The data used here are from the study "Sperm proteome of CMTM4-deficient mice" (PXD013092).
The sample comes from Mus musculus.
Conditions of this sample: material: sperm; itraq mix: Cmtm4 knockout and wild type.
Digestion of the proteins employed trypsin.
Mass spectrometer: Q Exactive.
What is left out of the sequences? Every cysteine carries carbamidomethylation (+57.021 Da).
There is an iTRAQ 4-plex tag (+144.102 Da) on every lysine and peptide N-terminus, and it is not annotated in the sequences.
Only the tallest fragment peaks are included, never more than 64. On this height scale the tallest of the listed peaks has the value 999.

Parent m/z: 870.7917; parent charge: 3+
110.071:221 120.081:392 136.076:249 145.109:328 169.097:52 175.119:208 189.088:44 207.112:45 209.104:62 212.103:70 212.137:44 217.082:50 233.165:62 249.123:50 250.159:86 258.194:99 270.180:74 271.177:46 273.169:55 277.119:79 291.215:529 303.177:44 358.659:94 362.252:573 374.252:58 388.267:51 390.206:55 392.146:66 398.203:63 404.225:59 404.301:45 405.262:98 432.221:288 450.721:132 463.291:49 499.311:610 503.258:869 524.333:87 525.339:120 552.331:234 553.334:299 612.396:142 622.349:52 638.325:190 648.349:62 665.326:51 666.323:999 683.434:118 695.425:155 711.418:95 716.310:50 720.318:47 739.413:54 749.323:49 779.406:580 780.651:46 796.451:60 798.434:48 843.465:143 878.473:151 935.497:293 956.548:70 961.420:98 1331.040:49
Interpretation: ASEAYLVGLFEDTNLCAIHAK, 99%
Mods: only the fixed ones; Theoretical neutral mass: 2609.3403 Da; Mass error: +5.0 ppm; Explained intensity: 71%; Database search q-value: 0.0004; Neutral mass: 2609.353 Da; Specificity: one end was not made by the enzyme; Order not fixed by the main ion series: A1-S2, L9-N14
Peaks accounted for: 110.071 = immonium H; 120.081 = immonium F; 136.076 = immonium Y; 145.109 = whole tag; 189.088 = int SE-CO; 209.104 = int HA; 217.082 = int SE; 249.123 = int FE-CO; 250.159 = y3++; 270.180 = int LVG; 277.119 = int FE; 291.215 = y1; 303.177 = b2; 362.252 = y2; 392.146 = int FED; 404.225 = a3; 432.221 = b3; 499.311 = y3; 503.258 = b4; 612.396 = y4; 638.325 = a5; 666.323 = b5; 683.434 = y5; 779.406 = b6; 843.465 = y6; 878.473 = b7; 935.497 = b8; 956.548 = y7